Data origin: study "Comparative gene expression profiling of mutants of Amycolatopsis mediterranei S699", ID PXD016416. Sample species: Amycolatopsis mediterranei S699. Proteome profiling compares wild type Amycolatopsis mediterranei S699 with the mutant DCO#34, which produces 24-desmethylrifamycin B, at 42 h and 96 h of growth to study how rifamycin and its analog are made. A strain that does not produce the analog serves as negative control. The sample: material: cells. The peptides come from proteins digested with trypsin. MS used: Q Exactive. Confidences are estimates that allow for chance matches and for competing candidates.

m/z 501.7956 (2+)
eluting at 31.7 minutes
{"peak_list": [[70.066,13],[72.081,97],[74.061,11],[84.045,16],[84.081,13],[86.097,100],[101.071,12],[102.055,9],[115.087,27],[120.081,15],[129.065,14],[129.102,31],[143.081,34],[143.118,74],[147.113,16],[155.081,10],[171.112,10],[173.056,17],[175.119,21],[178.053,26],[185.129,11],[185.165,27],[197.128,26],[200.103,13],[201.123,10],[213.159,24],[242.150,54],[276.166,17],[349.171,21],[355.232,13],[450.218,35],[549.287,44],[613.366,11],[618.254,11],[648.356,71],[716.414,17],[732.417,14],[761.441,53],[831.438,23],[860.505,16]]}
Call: AAVLVVTSDK
Probability correct: 99%
Monoisotopic mass: 1001.5757 Da; Bond coverage: 7 of 9; Organism: Amycolatopsis mediterranei; Measured neutral mass: 1001.577 Da
What each peak is: y1+ 147.113; y3+ 349.171; y4+ 450.218; y5+ 549.287; y6+ 648.356; y7+ 761.441; y8+ 860.505; b2+ 143.081; b3+ 242.150; b4+ 355.232; y1-H2O+ 129.102; a2+ 115.087; internal AV-CO 143.118; internal AV 171.112; internal VL-CO 185.165; internal VT 201.123; internal VL 213.159; imm. V 72.081; imm. T 74.061; imm. K-NH3 84.081; imm. L/I 86.097